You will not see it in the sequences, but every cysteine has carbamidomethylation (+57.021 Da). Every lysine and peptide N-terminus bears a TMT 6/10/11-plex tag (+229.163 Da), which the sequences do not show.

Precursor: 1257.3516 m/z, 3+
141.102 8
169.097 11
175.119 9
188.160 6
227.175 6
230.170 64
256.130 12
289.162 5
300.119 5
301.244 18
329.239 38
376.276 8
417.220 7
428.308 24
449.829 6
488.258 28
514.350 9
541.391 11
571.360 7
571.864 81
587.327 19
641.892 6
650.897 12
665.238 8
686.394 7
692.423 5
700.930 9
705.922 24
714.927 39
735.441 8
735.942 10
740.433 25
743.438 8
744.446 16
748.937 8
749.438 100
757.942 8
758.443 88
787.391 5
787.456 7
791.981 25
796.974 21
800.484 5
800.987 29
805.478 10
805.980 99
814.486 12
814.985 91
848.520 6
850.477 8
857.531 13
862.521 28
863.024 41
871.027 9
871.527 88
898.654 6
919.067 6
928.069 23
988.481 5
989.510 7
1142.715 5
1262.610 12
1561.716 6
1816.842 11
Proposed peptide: VVIKEDGTQSLIIVPASPSDSGEW(ox)TVVAQNR - 75%
Peak labels:
y1 +R 175.119
y2 +N 289.162
y3 +Q 417.220
y4 +A 488.258
y5 +V 587.327
y6 +V 686.394
y8 +W(ox)T 989.510
y11 +SGE 1262.610
y14 +PSD 1561.716
y17 +PAS 1816.842
b1 +V 329.239
b2 +V 428.308
b3 +I 541.391
b4 +K 898.654
b4++ 449.829
b5++ +E 514.350
b6 +D 1142.715
b6++ 571.864
b8++ +GT 650.897
b9++ +Q 714.927
b10++ +S 758.443
b11++ +L 814.985
b12++ +I 871.527
b13++ +I 928.069
b8-H2O++ 641.892
b9-H2O++ 705.922
b10-H2O++ 749.438
b11-H2O++ 805.980
b12-H2O++ 862.521
b13-H2O++ 919.067
a1 301.244
int(PA-CO) 141.102
int(PA) 169.097
int(LI) 227.175
int(PAS) 256.130
int(PSD) 300.119
whole tag 230.170
b12-H2O++ iso1 863.024

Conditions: Sampled organism(s): Mus musculus. Recorded for this sample: strain: C57BL/6 background; material: tibialis anterior muscle; health: mixed: healthy and Duchenne muscular dystrophy models; multiplexed genotypes: wild type, mdx, mdx52 (3 mice each); fraction: IEF fraction 32. Proteins were proteolysed with trypsin. Data were collected with HCD fragmentation on Q Exactive.